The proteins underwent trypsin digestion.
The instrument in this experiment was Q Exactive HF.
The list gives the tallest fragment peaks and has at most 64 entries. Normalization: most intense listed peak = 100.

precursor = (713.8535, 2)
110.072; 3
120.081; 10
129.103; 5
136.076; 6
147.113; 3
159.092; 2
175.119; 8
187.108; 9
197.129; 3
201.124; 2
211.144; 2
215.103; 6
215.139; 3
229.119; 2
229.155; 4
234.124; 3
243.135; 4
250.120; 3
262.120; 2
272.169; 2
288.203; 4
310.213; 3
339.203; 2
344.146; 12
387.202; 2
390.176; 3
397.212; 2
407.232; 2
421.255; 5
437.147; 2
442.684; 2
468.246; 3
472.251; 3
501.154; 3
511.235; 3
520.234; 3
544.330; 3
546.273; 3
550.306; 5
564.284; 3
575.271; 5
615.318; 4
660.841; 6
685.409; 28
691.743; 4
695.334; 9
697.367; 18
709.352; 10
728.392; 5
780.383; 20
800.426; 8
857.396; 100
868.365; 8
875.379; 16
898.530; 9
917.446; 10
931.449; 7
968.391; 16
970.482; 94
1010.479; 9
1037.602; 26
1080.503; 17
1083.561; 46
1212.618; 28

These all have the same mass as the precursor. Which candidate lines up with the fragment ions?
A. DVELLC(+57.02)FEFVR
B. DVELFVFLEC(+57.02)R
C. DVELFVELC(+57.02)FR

A, i.e. DVELLC(+57.02)FEFVR. Counting the matched b and y ions gives 10 for A, 6 for B and 6 for C.

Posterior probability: 90%
Peak identities: 857.40 y6 | 970.48 y7 | 1083.56 y8 | 1212.62 y9 | 697.37 y5 | 344.15 b3 | 120.08 imm F | 187.11 a2 | 175.12 y1 | 215.10 b2 | 421.26 y3 | 550.31 y4 | 243.14 internal EL | 215.14 internal EL-CO | 201.12 internal VE-CO | 437.15 internal C(+57.02)FE | 229.12 internal VE